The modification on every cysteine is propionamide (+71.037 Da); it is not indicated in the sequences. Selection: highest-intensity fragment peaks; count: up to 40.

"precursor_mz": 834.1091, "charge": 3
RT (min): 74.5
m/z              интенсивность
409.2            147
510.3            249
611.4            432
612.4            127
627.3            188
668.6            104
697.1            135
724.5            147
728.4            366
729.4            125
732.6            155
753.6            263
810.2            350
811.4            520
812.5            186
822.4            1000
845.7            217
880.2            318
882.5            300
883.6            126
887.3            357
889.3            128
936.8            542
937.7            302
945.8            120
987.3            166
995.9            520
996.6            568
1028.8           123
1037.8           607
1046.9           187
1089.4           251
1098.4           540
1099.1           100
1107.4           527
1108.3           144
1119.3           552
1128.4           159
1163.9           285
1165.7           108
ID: ICPIETPEGPNIGLIASLTTYAR
Confidence in the match: very high
PTMs: only the fixed ones | Formula: C111H182N28O35S | Calculated mass: 2499.3043 Da | Matched intensity: 68% | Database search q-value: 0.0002
Peak identities: 409.2 is y3, 510.3 is y4, 611.4 is y5, 724.5 is y6, 811.4 is y7, 882.5 is y8, 1165.7 is y11, 887.3 is y17 2+, 1107.4 is y21 2+, 627.3 is b5, 728.4 is b6, 668.6 is b12 2+, 753.6 is b14 2+, 810.2 is b15 2+, 845.7 is b16 2+, 889.3 is b17 2+, 945.8 is b18 2+, 995.9 is b19 2+, 1046.9 is b20 2+, 1128.4 is b21 2+, 1163.9 is b22 2+, 880.2 is b17-H2O 2+, 987.3 is b19-H2O 2+, 1037.8 is b20-H2O 2+, 1119.3 is b21-H2O 2+, 697.1 is y13 2+ or b13 2+, 612.4 is y5 isotope, 729.4 is b6 isotope, 812.5 is y7 isotope, 883.6 is y8 isotope

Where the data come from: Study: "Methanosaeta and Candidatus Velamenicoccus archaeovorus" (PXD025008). Recorded for this sample: run type: fraction series; organism: Methanosaeta and Candidatus Velamenicoccus archaeovorus (enrichment culture); material: cells; medium: methanogenic medium with limonene as carbon source; extract: 10 000 S pellet (10kS cells); fraction: gel slice 02. Digestion: trypsin. The instrument in this experiment was LTQ Orbitrap Velos; ions were fragmented by CID. Low-resolution MS/MS; allow 0.5 m/z on fragment masses.